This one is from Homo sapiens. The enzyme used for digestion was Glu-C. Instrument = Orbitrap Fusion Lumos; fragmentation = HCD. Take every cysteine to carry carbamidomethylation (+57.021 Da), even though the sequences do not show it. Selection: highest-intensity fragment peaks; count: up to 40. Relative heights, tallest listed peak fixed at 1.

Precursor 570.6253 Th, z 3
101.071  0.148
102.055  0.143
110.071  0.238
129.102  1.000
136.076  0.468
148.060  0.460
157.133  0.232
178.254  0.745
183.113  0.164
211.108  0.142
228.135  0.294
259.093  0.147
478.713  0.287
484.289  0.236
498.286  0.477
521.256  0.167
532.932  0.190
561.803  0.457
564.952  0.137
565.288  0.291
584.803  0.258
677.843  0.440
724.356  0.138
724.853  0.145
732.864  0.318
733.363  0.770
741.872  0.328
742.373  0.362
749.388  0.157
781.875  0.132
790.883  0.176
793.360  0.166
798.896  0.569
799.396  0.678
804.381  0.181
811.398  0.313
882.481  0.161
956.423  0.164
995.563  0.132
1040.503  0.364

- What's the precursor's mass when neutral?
  M = (m/z − 1.00728) × 3 = 1708.854 Da.

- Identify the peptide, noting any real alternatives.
  LNQWKTQYSRKEE
Chance of being right: 99%
Other candidates: -

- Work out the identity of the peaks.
  - immonium Q, 101.071
- immonium E, 102.055
- immonium Y, 136.076
- y1+, 148.060
- b2-NH3+, 211.108
- b2+, 228.135
- y2-H2O+, 259.093
- y12+++, 532.932
- precursor-NH3+++, 564.952
- y9++, 584.803
- y10++, 677.843
- y11-H2O++, 732.864
- y11-NH3++, 733.363
- y11++, 741.872
- y11++ M+1, 742.373
- y12++, 798.896
- y12++ M+1, 799.396
- y6+, 811.398
- y8+, 1040.503